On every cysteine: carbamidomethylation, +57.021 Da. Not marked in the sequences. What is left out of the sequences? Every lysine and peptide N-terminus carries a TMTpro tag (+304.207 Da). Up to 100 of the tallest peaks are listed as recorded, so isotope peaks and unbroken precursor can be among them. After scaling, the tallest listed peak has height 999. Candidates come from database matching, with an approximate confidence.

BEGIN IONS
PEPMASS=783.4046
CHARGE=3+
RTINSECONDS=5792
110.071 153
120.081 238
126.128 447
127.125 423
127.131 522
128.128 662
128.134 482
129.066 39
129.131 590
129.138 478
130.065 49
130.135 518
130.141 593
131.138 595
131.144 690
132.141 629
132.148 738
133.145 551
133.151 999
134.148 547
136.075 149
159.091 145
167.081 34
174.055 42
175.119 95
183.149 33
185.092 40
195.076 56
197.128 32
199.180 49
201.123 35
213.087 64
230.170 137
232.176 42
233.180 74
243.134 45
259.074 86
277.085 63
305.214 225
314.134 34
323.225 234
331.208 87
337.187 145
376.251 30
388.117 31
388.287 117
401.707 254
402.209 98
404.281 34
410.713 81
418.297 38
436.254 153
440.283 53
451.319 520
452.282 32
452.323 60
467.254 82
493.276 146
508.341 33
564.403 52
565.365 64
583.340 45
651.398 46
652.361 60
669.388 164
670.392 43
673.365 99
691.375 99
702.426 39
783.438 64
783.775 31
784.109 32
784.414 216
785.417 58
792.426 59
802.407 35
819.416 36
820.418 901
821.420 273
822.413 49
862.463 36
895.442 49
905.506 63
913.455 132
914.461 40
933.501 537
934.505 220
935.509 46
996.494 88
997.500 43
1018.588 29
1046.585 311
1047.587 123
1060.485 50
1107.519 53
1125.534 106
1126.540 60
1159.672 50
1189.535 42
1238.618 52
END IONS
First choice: MGPTELLIEM[+15.9949]EDW[+31.9898]K (90%)
Modifications: oxidation on M10 and dioxidation on W13
Precursor error: -0.7 ppm
Matched intensity: 80%
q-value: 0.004
From protein: Fibrinogen beta chain (FGB, P02675)
Residues: 335-348
Order not fixed by the main ion series: P3-T4, E11-D12
Ions assigned: reporter ion (126.128); reporter ion (127.125); reporter ion (127.131); reporter ion (128.128); reporter ion (128.134); reporter ion (129.131); reporter ion (129.138); reporter ion (130.135); reporter ion (130.141); reporter ion (131.138); reporter ion (131.144); reporter ion (132.141); reporter ion (132.148); reporter ion (133.145); reporter ion (133.151); reporter ion (134.148); Imm-W (159.091); internal EL (243.134); internal EM[+15.9949]-H2O (259.074); internal EM[+15.9949] (277.085); whole tag (305.214); b1 (436.254); y1 (451.319); y1 M+1 (452.323); b2 (493.276); y2-NH3 (652.361); y2 (669.388); y2 M+1 (670.392); b4-H2O (673.365); b4 (691.375); a5 (792.426); b5-H2O (802.407); b5 (820.418); b5 M+1 (821.420); y4-H2O (895.442); a6 (905.506); y4 (913.455); y4 M+1 (914.461); b6 (933.501); b6 M+1 (934.505); b6 M+2 (935.509); y5-CH4SO (996.494); y5-CH4SO M+1 (997.500); a7 (1018.588); b7 (1046.585); b7 M+1 (1047.587); y5 (1060.485); y6-CH4SO (1125.534); y6-CH4SO M+1 (1126.540); b8 (1159.672); y6 (1189.535); y7-CH4SO (1238.618)

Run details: Species of origin: Homo sapiens. Digested with trypsin. For these measurements the instrument was Orbitrap Exploris 480 and fragmentation was done by HCD.